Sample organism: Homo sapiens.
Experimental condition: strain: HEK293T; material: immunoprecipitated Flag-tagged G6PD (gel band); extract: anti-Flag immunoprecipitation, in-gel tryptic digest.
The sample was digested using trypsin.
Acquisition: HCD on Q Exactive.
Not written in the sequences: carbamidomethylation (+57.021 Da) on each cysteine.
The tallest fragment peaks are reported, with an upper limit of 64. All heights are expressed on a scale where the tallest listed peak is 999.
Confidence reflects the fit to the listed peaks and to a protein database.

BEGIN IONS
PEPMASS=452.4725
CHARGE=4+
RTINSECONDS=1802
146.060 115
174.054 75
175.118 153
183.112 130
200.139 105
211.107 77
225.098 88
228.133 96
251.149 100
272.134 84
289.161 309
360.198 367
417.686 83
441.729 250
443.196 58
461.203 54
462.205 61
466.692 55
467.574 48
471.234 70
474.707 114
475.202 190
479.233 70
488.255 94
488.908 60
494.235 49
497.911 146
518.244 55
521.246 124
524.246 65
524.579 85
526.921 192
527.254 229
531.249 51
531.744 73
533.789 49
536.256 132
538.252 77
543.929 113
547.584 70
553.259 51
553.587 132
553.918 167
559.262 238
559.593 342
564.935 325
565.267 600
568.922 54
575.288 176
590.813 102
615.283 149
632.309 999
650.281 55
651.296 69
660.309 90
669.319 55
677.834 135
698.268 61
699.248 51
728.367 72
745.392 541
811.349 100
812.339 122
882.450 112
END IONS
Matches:
1) LNS(fo)HM(ox)NALHLGSQANR - tentative
2) (fo)-LNSHM(ox)NALHLGSQANR - doubtful
Protein: Glucose-6-phosphate 1-dehydrogenase (G6PD, P11413); Species: Homo sapiens; Measured neutral mass: 1805.861 Da
Fragment assignments for the first candidate: {"y1": 175.118, "a2": 200.139, "b2-17": 211.107, "b2": 228.133, "internal LH": 251.149, "y2-17": 272.134, "y2": 289.161, "y3": 360.198, "y8^2+": 441.729, "b4-18": 462.205, "y4-17": 471.234, "y4": 488.255, "y13^3+": 488.908, "y14^3+": 527.254, "b9^2+": 531.744, "y10^2+": 533.789, "y15^3+": 565.267, "y5": 575.288, "y11^2+": 590.813, "y6-17": 615.283, "y6": 632.309, "b12^2+": 660.309, "y7-17": 728.367, "y7": 745.392, "b7": 812.339, "y8": 882.450}